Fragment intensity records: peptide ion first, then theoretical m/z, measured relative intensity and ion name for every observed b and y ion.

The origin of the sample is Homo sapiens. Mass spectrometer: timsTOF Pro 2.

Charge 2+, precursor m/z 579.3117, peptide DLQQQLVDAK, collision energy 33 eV
218.15 36 y2+
229.12 36 b2+
333.18 57 y3+
357.18 36 b3+
432.25 60 y4+
485.24 18 b4+
545.33 60 y5+
613.29 9 b5+
673.39 26 y6+
726.38 15 b6+
801.45 100 y7+
825.45 4 b7+
929.51 38 y8+

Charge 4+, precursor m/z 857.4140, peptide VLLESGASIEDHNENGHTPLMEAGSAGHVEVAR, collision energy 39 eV
213.16 100 b2+
326.24 71 b3+
455.29 49 b4+
474.27 37 y4+
491.76 50 y10++
542.32 26 b5+
573.34 22 y5+
591.80 47 y12++
599.34 11 b6+
657.32 54 y13++
670.38 30 b7+
757.41 22 b8+
762.39 62 y15++
767.42 11 y7+
804.88 57 b15++
812.91 24 y16++
833.39 70 b16++
838.45 11 y8+
925.48 26 y9+
952.44 28 b18++
1053.54 12 y11+
1088.51 30 y21++
1182.59 12 y12+

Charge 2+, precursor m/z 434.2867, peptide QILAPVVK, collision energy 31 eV
242.15 20 b2+
246.18 47 y2+
345.25 62 y3+
426.27 12 b4+
442.30 100 y4+
513.34 17 y5+
523.32 13 b5+
626.42 46 y6+
721.46 27 b7+
739.51 12 y7+

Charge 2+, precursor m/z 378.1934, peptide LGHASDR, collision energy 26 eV
290.15 3 y2+
308.17 18 b3+
377.18 55 y3+
379.21 3 b4+
448.22 100 y4+
466.24 8 b5+
581.27 9 b6+
585.27 21 y5+
642.30 30 y6+

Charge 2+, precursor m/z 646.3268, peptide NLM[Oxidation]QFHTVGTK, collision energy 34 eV
228.13 98 b2+
248.16 65 y2+
305.18 78 y3+
375.17 94 b3+
404.25 47 y4+
503.23 24 b4+
505.30 61 y5+
642.36 100 y6+
650.30 61 b5+
787.36 41 b6+
789.43 84 y7+
888.40 51 b7+
917.48 20 y8+
1044.49 71 b9+
1064.52 43 y9+

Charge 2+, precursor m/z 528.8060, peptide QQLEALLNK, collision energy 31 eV
257.12 33 b2+
261.16 100 y2+
370.21 33 b3+
374.24 36 y3+
487.32 18 y4+
499.25 39 b4+
558.36 64 y5+
570.29 16 b5+
683.37 16 b6+
687.40 44 y6+
796.46 17 b7+
800.49 18 y7+
910.50 14 b8+
928.55 8 y8+

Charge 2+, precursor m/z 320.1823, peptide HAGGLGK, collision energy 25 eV
209.10 40 b2+
266.12 44 b3+
323.15 47 b4+
374.24 48 y4+
431.26 61 y5+
493.25 100 b6+
502.30 31 y6+

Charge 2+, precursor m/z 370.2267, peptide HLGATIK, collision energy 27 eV
251.15 75 b2+
260.20 39 y2+
308.17 40 b3+
432.28 76 y4+
480.26 96 b5+
489.30 100 y5+
593.34 27 b6+
602.39 84 y6+